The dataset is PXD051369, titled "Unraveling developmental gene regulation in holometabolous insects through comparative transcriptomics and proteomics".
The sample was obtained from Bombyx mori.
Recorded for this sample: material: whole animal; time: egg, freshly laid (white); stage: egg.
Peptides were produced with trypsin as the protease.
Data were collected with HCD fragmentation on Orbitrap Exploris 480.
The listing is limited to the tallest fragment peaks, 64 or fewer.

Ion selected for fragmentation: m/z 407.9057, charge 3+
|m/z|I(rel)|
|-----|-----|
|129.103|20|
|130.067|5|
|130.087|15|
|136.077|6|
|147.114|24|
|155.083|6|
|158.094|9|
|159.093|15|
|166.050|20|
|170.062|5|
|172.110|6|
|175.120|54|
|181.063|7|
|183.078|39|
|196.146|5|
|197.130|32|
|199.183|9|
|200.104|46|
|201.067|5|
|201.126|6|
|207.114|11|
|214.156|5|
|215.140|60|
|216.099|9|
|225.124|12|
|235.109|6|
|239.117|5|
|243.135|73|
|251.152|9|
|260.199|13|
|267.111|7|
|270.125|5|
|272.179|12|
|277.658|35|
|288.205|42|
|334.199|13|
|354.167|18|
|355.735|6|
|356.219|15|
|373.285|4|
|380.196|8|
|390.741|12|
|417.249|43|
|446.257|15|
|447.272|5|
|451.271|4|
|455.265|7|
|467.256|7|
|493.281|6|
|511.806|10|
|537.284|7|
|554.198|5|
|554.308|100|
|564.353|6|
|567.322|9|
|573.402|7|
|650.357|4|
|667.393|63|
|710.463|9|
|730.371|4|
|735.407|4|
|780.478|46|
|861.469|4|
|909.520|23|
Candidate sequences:
1. AQLELLHELR (99%)
Mods: none
Monoisotopic mass: 1220.6877 Da
Precursor error: +6.2 ppm
Observed mass: 1220.695 Da
Explained peaks: {"y(4)": 554.308, "internal-LE": 243.135, "y(5)": 667.393, "internal-LE-CO": 215.140, "y(1)": 175.120, "y(6)": 780.478, "b(2)": 200.104, "y(3)": 417.249, "y(2)": 288.205, "b(2)-NH3": 183.078, "y(4)^2+": 277.658, "y(7)": 909.520, "internal-LEL": 356.219, "y(7)-H2O^2+": 446.257, "y(5)^2+": 334.199, "internal-LE-H2O": 225.124, "y(6)^2+": 390.741, "y(8)^2+": 511.806, "internal-LH": 251.152, "y(9)-NH3^2+": 567.322, "y(1)-NH3": 158.094, "internal-LHE": 380.196, "y(4)-NH3": 537.284, "internal-HE": 267.111, "y(7)^2+": 455.265, "a(2)": 172.110, "internal-ELLH": 493.281, "internal-HE-CO": 239.117}